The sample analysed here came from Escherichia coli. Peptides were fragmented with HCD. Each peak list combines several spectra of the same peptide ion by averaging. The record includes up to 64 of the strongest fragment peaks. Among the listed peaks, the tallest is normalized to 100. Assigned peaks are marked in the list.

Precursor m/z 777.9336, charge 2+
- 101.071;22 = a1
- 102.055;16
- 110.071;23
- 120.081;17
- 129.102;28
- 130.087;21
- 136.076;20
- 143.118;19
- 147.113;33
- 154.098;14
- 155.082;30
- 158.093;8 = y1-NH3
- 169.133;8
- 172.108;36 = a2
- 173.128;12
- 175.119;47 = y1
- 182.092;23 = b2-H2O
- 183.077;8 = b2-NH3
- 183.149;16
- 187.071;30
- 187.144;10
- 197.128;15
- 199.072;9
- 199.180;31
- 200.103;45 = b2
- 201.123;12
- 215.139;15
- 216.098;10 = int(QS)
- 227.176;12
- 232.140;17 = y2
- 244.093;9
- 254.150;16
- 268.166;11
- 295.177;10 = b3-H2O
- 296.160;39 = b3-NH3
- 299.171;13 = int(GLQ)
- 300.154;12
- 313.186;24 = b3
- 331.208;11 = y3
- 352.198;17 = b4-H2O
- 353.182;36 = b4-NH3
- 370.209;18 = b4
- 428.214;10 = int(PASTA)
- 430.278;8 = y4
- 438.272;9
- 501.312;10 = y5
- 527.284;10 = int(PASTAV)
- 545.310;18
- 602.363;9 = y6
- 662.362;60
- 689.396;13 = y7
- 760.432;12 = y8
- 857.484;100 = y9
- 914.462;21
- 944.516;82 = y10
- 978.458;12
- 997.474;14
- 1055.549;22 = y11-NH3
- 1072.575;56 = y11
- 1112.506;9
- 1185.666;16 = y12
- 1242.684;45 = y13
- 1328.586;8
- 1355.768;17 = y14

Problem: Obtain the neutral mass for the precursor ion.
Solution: Take the m/z, subtract 1.00728, multiply what remains by 2, and you get 1553.853 Da.

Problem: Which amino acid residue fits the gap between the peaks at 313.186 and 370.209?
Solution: Difference 57.023, in line with glycine (G) (residue mass 57.021).

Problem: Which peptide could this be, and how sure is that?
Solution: QALGLQSPASTAVVGR 0.99

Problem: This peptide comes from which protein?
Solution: Xylose transport system permease protein XylH (xylH, P0AGI4), residues 205 to 220.

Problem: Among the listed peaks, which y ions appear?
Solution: y1, y2, y3, y4, y5, y6, y7, y8, y9, y10, y11, y12, y13 and y14.